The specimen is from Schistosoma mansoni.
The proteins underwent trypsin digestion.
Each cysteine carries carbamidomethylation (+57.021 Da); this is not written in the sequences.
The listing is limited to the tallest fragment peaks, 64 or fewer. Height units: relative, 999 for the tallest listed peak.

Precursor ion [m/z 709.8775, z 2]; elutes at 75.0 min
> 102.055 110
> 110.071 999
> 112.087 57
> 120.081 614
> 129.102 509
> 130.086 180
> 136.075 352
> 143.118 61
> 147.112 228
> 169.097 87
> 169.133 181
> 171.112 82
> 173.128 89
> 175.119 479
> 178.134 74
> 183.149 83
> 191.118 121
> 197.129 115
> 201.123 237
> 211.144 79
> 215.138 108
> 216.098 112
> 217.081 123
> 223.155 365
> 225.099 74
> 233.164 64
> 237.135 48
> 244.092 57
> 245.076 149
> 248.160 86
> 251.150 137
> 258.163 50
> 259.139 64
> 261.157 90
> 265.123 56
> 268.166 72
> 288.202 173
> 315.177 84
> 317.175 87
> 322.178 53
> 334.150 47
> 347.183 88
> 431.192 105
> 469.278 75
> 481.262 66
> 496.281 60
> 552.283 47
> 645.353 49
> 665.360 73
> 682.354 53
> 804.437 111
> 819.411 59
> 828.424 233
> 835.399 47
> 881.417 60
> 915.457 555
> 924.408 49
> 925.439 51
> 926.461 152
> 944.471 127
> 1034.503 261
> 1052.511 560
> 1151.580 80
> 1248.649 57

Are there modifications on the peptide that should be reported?
No, there is none to report.

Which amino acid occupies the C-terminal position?
Arginine, symbol R.

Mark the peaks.
y1+ +R (175.12), y4+ +TFE (552.28), y5+ +L (665.36), y6+ +Y (828.42), y7+ +S (915.46), y8+ +H (1052.51), y9+ +V (1151.58), y10+ +P (1248.65), b2+ +VA (171.11), b3+ +P (268.17), y8-H2O+ (1034.50), a2+ (143.12), internal AP (169.10), internal PV-CO (169.13), internal PV (197.13), internal LT (215.14), internal HS (225.10), internal VH (237.14), imm. E (102.06), imm. H (110.07), imm. R-NH3 (112.09), imm. F (120.08), imm. Y (136.08)

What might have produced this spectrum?
1. VAPVHSYLTFER (0.99)

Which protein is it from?
NADH dehydrogenase [ubiquinone] 1 alpha subcomplex subunit 9, mitochondrial (A0A3Q0KK25), residues 321 to 332.